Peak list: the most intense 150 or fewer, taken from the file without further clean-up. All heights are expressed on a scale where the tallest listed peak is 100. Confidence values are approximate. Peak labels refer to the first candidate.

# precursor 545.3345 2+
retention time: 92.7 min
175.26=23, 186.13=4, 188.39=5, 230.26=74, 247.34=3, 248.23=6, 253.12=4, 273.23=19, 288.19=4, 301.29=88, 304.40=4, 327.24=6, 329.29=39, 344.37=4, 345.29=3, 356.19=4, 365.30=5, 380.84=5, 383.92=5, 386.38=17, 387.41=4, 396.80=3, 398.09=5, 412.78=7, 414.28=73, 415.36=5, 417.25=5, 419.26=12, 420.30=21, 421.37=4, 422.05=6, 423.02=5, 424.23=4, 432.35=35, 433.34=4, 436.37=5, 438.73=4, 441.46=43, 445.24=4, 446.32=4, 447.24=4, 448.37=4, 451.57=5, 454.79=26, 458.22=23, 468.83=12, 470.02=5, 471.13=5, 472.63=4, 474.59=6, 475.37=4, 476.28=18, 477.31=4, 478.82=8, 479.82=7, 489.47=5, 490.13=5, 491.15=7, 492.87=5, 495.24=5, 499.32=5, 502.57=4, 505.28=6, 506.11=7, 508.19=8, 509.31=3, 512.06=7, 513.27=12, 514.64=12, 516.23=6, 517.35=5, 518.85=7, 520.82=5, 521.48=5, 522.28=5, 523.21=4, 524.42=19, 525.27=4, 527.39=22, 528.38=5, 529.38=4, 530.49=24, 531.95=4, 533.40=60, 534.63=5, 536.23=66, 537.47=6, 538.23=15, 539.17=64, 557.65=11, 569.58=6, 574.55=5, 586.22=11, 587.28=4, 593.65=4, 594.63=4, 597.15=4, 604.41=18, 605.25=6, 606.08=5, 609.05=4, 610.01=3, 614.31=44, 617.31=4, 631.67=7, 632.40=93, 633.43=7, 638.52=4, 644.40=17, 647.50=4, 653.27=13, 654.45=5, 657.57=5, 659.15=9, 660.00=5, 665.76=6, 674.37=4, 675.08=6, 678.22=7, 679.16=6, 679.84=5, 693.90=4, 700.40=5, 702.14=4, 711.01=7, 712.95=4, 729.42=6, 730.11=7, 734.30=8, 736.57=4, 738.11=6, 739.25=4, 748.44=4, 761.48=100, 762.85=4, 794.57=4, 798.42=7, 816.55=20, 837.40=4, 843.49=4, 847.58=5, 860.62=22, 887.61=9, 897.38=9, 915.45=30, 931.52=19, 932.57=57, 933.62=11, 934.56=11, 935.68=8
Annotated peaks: [(175.26, "y(1) +R"), (458.22, "y(4) +PSV"), (614.31, "y(6) +GV"), (761.48, "y(7) +F"), (329.29, "b(1) +(+229.16)-V"), (476.28, "b(2) +F"), (533.40, "b(3) +G"), (632.40, "b(4) +V"), (729.42, "b(5) +P"), (816.55, "b(6) +S"), (915.45, "b(7) +V"), (301.29, "a(1)"), (604.41, "a(4)"), (887.61, "a(7)"), (536.23, "p-18^2"), (477.31, "b(2) isotope"), (633.43, "b(4) isotope")]
Candidate: (+229.16)-VFGVPSVR
Confidence in the match: 0.99
Mods: a TMT 6/10/11-plex tag on the N-terminus
Formula: C48[13C]4H85N12[15N]O12
Precursor error: -0.1 ppm
Bond coverage: 7 of 7
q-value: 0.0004
Protein match: Myosin-2 heavy chain (PAPYR_185, A0ABQ8UV24)
Protein's organism: Paratrimastix pyriformis
Order not fixed by the main ion series: none

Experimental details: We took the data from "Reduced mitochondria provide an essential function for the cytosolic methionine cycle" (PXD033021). Organism of origin: Paratrimastix pyriformis. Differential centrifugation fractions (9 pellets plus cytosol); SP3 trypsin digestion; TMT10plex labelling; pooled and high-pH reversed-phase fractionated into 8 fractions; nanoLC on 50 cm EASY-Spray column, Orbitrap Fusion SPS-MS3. Conditions of this sample: material: cells; tmt channels: differential centrifugation subcellular fractions (LOPIT). Protein cleavage by trypsin. Fragment spectra were generated by CID and measured on Orbitrap Fusion. Low-resolution MS/MS; allow 0.5 m/z on fragment masses.